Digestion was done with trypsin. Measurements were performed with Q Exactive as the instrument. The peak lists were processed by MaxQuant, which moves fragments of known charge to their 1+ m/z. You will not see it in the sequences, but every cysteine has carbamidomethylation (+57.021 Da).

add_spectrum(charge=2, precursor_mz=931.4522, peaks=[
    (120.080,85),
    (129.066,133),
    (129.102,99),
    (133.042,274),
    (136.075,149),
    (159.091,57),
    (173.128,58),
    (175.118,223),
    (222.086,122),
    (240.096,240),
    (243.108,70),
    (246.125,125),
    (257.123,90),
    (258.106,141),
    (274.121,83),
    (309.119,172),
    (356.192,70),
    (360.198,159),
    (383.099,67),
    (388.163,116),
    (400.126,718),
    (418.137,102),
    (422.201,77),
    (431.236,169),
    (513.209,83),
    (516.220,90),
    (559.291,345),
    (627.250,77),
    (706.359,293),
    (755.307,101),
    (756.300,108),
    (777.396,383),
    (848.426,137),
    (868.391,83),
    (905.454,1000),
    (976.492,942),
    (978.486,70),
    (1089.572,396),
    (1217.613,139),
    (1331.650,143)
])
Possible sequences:
1. EQCLNQLAGAAFGAAGQR, probability 0.99
Modifications: only the fixed ones; Chemical formula: C77H124N26O26S; Calculated mass: 1860.8901 Da; Explained intensity: 86%; Bond coverage: 12 of 17; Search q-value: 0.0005; Precursor neutral mass: 1860.890 Da; Order taken from the database: E1-Q2, L4-Q6, G13-A14, G16-Q17
Peak labels:
120.080: imm. F
129.066: internal AG
133.042: imm. C(cam)
175.118: y1
240.096: b2-H2O
243.108: internal NQ
246.125: internal CL-CO
257.123: internal AGQ
258.106: b2
274.121: internal CL
356.192: internal LNQ
360.198: y3
388.163: internal CLN
400.126: b3-H2O
418.137: b3
431.236: y4
513.209: b4-H2O
516.220: internal QCLN
559.291: y6
627.250: b5-H2O
706.359: y7
755.307: b6-H2O
756.300: b6-NH3
777.396: y8
848.426: y9
868.391: b7-H2O
905.454: y10
976.492: y11
1089.572: y12